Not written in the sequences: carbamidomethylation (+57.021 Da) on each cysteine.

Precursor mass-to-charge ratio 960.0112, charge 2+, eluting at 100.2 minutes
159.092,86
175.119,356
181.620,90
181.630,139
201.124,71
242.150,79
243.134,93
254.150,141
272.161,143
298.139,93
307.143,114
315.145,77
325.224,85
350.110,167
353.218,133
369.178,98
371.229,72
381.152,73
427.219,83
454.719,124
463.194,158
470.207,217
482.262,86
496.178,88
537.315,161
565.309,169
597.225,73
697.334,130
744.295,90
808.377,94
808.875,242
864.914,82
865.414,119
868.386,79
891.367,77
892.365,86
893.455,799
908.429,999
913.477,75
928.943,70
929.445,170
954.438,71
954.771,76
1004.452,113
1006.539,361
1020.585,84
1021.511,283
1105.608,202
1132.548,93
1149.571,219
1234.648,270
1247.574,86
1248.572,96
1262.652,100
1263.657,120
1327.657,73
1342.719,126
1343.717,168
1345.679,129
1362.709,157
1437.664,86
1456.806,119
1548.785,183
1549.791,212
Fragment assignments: [(307.143, "y2 +CK"), (470.207, "y3 +Y"), (697.334, "y5 +NI"), (893.455, "y7 +PV"), (1006.539, "y8 +L"), (1105.608, "y9 +V"), (1234.648, "y10 +E"), (1362.709, "y11 +Q"), (1548.785, "y12 +W"), (272.161, "b3 +LGT"), (371.229, "b4 +V"), (913.477, "b8"), (1345.679, "y11-NH3"), (254.150, "b3-H2O"), (353.218, "b4-H2O"), (159.092, "imm. W"), (1549.791, "y12 isotope")]
Assignment: LGTVWQEVLPVNIYCK
Assignment confidence: 99%
Chemical formula: C89H139N21O24S | Calculated mass: 1918.0023 Da | Precursor error: +2.9 ppm | Explained intensity: 35% | Backbone bonds with an ion: 10 of 15 | Species: Cricetulus griseus | Neutral mass: 1918.008 Da | Order not fixed by the main ion series: L1-T3, P10-V11, N12-I13, C15-K16
Further peaks fit a co-eluting peptide: DQHDTFFLKDPAEALQLPMDYVQR (3+, m/z 959.80): y1 175.119, b3 381.152, b4 496.178, y4 565.309, b5 597.225, b6 744.295, b7 891.367, y7 908.429, b8 1004.452, y8 1021.511, b9 1132.548, y9 1149.571, b10 1247.574, y10 1262.652

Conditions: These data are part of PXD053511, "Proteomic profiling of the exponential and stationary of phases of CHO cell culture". The biological material was derived from Cricetulus griseus. Sample conditions: strain: CHO-K1GS (non-antibody producing); material: cell pellet; medium: CD FortiCHO with 4 mM L-glutamine; treatment: cycloheximide before harvest; dose: 100 µg/ml for 5 min; time: 96 h (exponential phase). The proteins underwent trypsin digestion. For these measurements the instrument was Orbitrap Eclipse and fragmentation was done by HCD.